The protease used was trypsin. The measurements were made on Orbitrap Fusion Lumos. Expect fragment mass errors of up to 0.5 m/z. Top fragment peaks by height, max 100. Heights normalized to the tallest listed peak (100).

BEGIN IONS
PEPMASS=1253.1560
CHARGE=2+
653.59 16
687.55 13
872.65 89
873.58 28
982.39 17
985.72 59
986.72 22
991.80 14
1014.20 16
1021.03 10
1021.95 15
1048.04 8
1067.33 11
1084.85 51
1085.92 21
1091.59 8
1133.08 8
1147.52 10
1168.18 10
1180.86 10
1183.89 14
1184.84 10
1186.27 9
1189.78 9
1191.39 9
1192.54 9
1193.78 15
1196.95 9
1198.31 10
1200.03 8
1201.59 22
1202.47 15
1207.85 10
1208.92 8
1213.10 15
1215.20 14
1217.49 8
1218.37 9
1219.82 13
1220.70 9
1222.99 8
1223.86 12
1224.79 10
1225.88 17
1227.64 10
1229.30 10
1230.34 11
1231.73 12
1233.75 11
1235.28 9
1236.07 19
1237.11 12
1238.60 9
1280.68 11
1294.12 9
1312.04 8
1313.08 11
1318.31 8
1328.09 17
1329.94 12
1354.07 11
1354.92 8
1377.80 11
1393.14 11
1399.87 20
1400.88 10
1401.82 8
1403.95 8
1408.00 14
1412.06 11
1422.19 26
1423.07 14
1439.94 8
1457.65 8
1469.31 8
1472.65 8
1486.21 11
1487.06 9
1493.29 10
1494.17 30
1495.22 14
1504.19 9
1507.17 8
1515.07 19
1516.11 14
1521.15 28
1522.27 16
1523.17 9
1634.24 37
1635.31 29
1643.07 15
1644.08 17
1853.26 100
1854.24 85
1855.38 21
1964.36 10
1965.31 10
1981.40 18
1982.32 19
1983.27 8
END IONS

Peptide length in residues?
Length: 22 residues.

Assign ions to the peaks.
687.55 -> y5, 872.65 -> y7, 985.72 -> y8, 1084.85 -> y9, 1183.89 -> y10, 1313.08 -> y11, 1399.87 -> y12, 1515.07 -> y13, 1643.07 -> y14, 1853.26 -> y16, 1981.40 -> y17, 1147.52 -> y20²⁺, 653.59 -> b6, 991.80 -> b9, 1422.19 -> b13, 1521.15 -> b14, 1634.24 -> b15, 1403.95 -> b13-H2O, 1964.36 -> b18-H2O, 873.58 -> y7 13C, 986.72 -> y8 13C, 1085.92 -> y9 13C, 1184.84 -> y10 13C, 1400.88 -> y12 13C, 1423.07 -> b13 13C, 1516.11 -> y13 13C, 1522.27 -> b14 13C, 1635.31 -> b15 13C, 1644.08 -> y14 13C, 1854.24 -> y16 13C

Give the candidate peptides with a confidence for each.
VLQAIQPIQDSEVVIGQYEGYR
Estimated probability: 0.99